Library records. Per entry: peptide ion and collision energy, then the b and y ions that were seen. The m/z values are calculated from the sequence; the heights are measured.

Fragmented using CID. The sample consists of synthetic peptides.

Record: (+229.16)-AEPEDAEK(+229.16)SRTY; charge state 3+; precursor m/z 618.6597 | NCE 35
283.1288, Intensität 1 <y2>
301.2073, Intensität 4 <b1>
430.2499, Intensität 21 <b2>
439.2299, Intensität 1 <y3>
442.2636, Intensität 15 <y5++>
506.7849, Intensität 2 <y6++>
526.2620, Intensität 2 <y4>
527.3027, Intensität 3 <b3>
542.3034, Intensität 100 <y7++>
599.8169, Intensität 19 <y8++>
656.3453, Intensität 9 <b4>
664.8585, Intensität 9 <b8++>
708.3746, Intensität 3 <b9++>
712.8646, Intensität 35 <y10++>
771.3722, Intensität 57 <b5>
777.3859, Intensität 7 <y11++>
842.4093, Intensität 4 <b6>
971.4519, Intensität 3 <b7>

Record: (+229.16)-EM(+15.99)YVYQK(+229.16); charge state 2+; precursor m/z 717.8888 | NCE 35
359.2128, Intensität 50 <b1>
376.2757, Intensität 41 <y1>
504.3343, Intensität 38 <y2>
506.2482, Intensität 14 <b2>
667.3976, Intensität 100 <y3>
669.3115, Intensität 33 <b3>
766.4661, Intensität 45 <y4>
768.3799, Intensität 40 <b4>
929.5294, Intensität 39 <y5>
931.4433, Intensität 26 <b5>
1059.5018, Intensität 25 <b6>
1076.5648, Intensität 23 <y6>

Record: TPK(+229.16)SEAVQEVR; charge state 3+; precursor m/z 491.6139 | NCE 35
175.1190, Intensität 19 <y1>
274.1874, Intensität 44 <y2>
278.6864, Intensität 25 <b3++>
315.6821, Intensität 6 <y5++>
322.2025, Intensität 19 <b4++>
386.7238, Intensität 69 <b5++>
403.2299, Intensität 19 <y3>
422.2423, Intensität 25 <b6++>
459.2380, Intensität 12 <y8++>
471.7765, Intensität 56 <b7++>
531.2885, Intensität 56 <y4>
535.8058, Intensität 12 <b8++>
556.3656, Intensität 12 <b3>
600.3271, Intensität 31 <b9++>
630.3569, Intensität 44 <y5>
637.8669, Intensität 31 <y9++>
649.8613, Intensität 44 <b10++>
686.3933, Intensität 6 <y10++>
701.3940, Intensität 100 <y6>
830.4366, Intensität 6 <y7>
917.4687, Intensität 12 <y8>

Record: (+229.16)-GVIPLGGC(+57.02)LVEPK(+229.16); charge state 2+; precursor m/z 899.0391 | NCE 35
287.1917, Intensität 11 <b1>
376.2757, Intensität 11 <y1>
386.2601, Intensität 44 <b2>
473.3285, Intensität 93 <y2>
487.7808, Intensität 1 <y6++>
499.3441, Intensität 67 <b3>
596.3969, Intensität 3 <b4>
601.3442, Intensität 1 <y9++>
602.3711, Intensität 16 <y3>
649.8706, Intensität 7 <y10++>
701.4395, Intensität 12 <y4>
706.4127, Intensität 4 <y11++>
709.4810, Intensität 15 <b5>
766.5024, Intensität 7 <b6>
814.5236, Intensität 5 <y5>
823.5239, Intensität 6 <b7>
974.5542, Intensität 3 <y6>
983.5546, Intensität 8 <b8>
1031.5757, Intensität 6 <y7>
1088.5972, Intensität 14 <y8>
1096.6387, Intensität 15 <b9>
1195.7070, Intensität 28 <b10>
1201.6812, Intensität 4 <y9>
1298.7340, Intensität 100 <y10>
1324.7496, Intensität 63 <b11>
1411.8180, Intensität 10 <y11>

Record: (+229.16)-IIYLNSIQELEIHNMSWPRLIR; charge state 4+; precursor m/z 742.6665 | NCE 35
343.2543, Intensität 4 <b1>
420.7638, Intensität 2 <y6++>
437.2364, Intensität 2 <y10+++>
456.3383, Intensität 8 <b2>
464.2798, Intensität 2 <y7++>
474.9311, Intensität 3 <y11+++>
517.9453, Intensität 1 <y12+++>
529.8000, Intensität 2 <y8++>
555.6400, Intensität 6 <y13+++>
586.8215, Intensität 12 <y9++>
598.6542, Intensität 3 <y14+++>
619.4017, Intensität 23 <b3>
641.3403, Intensität 12 <y15+++>
654.4410, Intensität 4 <y5>
655.3510, Intensität 34 <y10++>
679.0350, Intensität 7 <y16+++>
708.0457, Intensität 10 <y17+++>
711.8930, Intensität 37 <y11++>
732.4857, Intensität 18 <b4>
776.4143, Intensität 49 <y12++>
783.7547, Intensität 1 <y19+++>
832.9563, Intensität 48 <y13++>
838.1091, Intensität 4 <y20+++>
840.5203, Intensität 2 <y6>
846.5287, Intensität 12 <b5>
856.4596, Intensität 2 <b19+++>
875.8038, Intensität 1 <y21+++>
894.1542, Intensität 2 <b20+++>
897.4776, Intensität 55 <y14++>
898.5114, Intensität 21 <b13++>
931.8489, Intensität 8 <b21+++>
933.5607, Intensität 21 <b6>
955.5329, Intensität 2 <b14++>
961.5069, Intensität 100 <y15++>
1018.0490, Intensität 13 <y16++>
1046.6448, Intensität 13 <b7>
1061.5649, Intensität 8 <y17++>
1064.5691, Intensität 3 <b16++>
1118.5864, Intensität 5 <y18++>
1174.7034, Intensität 3 <b8>
1303.7460, Intensität 3 <b9>

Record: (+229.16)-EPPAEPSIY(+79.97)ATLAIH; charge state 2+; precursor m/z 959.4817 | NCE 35
269.1608, Intensität 2 <y2>
340.1979, Intensität 8 <y3>
359.2128, Intensität 65 <b1>
453.2820, Intensität 4 <y4>
456.2656, Intensität 6 <b2>
491.2439, Intensität 2 <y8++>
534.7599, Intensität 5 <y9++>
553.3184, Intensität 2 <b3>
554.3297, Intensität 7 <y5>
583.2863, Intensität 2 <y10++>
624.3555, Intensität 23 <b4>
625.3668, Intensität 15 <y6>
647.8076, Intensität 24 <y11++>
683.3262, Intensität 16 <y12++>
731.8525, Intensität 8 <y13++>
753.3980, Intensität 100 <b5>
780.3789, Intensität 98 <y14++>
850.4508, Intensität 26 <b6>
868.3964, Intensität 12 <y7>
937.4828, Intensität 55 <b7>
1050.5669, Intensität 28 <b8>
1068.5126, Intensität 6 <y9>
1165.5653, Intensität 36 <y10>
1293.5966, Intensität 8 <b9>
1294.6079, Intensität 7 <y11>
1364.6337, Intensität 12 <b10>
1365.6450, Intensität 17 <y12>
1462.6978, Intensität 13 <y13>
1465.6814, Intensität 4 <b11>
1559.7505, Intensität 49 <y14>
1578.7654, Intensität 12 <b12>
1649.8025, Intensität 21 <b13>
1762.8866, Intensität 45 <b14>

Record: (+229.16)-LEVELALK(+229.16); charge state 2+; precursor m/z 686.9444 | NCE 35
343.2543, Intensität 26 <b1>
376.2757, Intensität 100 <y1>
472.2969, Intensität 68 <b2>
489.3598, Intensität 50 <y2>
515.8209, Intensität 1 <y7++>
560.3969, Intensität 53 <y3>
571.3653, Intensität 35 <b3>
673.4810, Intensität 69 <y4>
700.4079, Intensität 59 <b4>
802.5236, Intensität 47 <y5>
813.4919, Intensität 46 <b5>
884.5291, Intensität 53 <b6>
901.5920, Intensität 49 <y6>
997.6131, Intensität 67 <b7>
1030.6345, Intensität 40 <y7>

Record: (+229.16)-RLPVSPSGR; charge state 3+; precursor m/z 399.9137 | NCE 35
175.1190, Intensität 13 <y1>
193.6393, Intensität 37 <b1++>
208.6162, Intensität 16 <y4++>
232.1404, Intensität 4 <y2>
250.1813, Intensität 9 <b2++>
252.1323, Intensität 6 <y5++>
298.7077, Intensität 7 <b3++>
301.6665, Intensität 2 <y6++>
319.1725, Intensität 18 <y3>
348.2419, Intensität 16 <b4++>
350.1928, Intensität 5 <y7++>
386.2713, Intensität 21 <b1>
391.7579, Intensität 22 <b5++>
406.7349, Intensität 1 <y8++>
416.2252, Intensität 73 <y4>
440.2843, Intensität 3 <b6++>
483.8003, Intensität 59 <b7++>
499.3554, Intensität 5 <b2>
503.2572, Intensität 100 <y5>
512.3110, Intensität 74 <b8++>
596.4081, Intensität 1 <b3>
602.3256, Intensität 8 <y6>
695.4766, Intensität 3 <b4>
699.3784, Intensität 22 <y7>
782.5086, Intensität 2 <b5>
812.4625, Intensität 4 <y8>